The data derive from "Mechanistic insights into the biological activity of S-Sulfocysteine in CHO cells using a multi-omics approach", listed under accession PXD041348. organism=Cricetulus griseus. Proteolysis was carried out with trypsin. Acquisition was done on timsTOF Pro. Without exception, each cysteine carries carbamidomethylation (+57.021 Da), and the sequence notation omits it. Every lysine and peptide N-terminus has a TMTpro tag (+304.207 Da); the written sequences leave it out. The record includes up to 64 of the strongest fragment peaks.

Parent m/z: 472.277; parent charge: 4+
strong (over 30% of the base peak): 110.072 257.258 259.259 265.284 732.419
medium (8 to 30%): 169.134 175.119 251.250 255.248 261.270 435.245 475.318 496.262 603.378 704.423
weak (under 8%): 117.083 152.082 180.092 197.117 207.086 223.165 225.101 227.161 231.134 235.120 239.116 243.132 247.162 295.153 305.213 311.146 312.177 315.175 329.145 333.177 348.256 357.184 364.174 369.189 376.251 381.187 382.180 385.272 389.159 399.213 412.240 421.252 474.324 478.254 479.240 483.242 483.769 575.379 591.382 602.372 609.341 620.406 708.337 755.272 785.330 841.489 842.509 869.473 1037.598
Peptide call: AVQEHPVVLLPSHR
Confidence in the match: 99%
Modifications: only the fixed ones
Molecular formula: C79[13C]7H141N23[15N]2O22
Monoisotopic mass: 1885.0859 Da
Intensity explained: 46%
Cleavages seen: 11 of 13
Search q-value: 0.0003
Measured neutral mass: 1885.079 Da
Annotation:
175.119 → y_1
312.177 → y_2
399.213 → y_3
496.262 → y_4
609.341 → y_5
376.251 → b_1
475.318 → b_2
603.378 → b_3
732.419 → b_4
869.473 → b_5
435.245 → b_5^2+
483.769 → b_6^2+
295.153 → y_2-NH3
382.180 → y_3-NH3
478.254 → y_4-H2O
479.240 → y_4-NH3
704.423 → y_6-H2O
348.256 → a_1
575.379 → a_3
841.489 → a_5
235.120 → int. HP
110.072 → imm H
305.213 → cleaved tag